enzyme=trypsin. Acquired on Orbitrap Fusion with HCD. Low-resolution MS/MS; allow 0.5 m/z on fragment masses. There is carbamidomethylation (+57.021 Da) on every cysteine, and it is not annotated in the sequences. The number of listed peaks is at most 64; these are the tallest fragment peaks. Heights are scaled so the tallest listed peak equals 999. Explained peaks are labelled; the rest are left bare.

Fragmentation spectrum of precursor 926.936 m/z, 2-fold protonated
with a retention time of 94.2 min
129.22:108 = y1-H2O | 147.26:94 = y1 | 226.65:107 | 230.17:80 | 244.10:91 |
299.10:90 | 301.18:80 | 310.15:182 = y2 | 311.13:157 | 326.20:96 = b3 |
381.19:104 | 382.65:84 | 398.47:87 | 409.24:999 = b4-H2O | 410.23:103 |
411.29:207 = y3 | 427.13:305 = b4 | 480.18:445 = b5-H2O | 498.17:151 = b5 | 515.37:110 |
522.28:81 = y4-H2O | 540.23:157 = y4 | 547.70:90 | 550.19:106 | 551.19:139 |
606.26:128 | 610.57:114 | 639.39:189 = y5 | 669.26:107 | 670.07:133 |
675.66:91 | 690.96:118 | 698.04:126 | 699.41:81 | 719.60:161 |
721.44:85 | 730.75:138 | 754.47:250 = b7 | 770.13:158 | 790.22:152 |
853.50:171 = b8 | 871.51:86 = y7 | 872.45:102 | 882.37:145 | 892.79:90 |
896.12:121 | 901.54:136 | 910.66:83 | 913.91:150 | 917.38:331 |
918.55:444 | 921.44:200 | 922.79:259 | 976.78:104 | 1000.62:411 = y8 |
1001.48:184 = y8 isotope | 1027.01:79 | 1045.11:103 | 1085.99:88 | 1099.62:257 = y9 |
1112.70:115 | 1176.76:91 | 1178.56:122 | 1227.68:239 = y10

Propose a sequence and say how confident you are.
1) (-17.03)-QDVTAQQVETMVETYK, probability 99%

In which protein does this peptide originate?
Small ribosomal subunit protein bS6 (rpsF, A9W8G4), residues 12 to 27.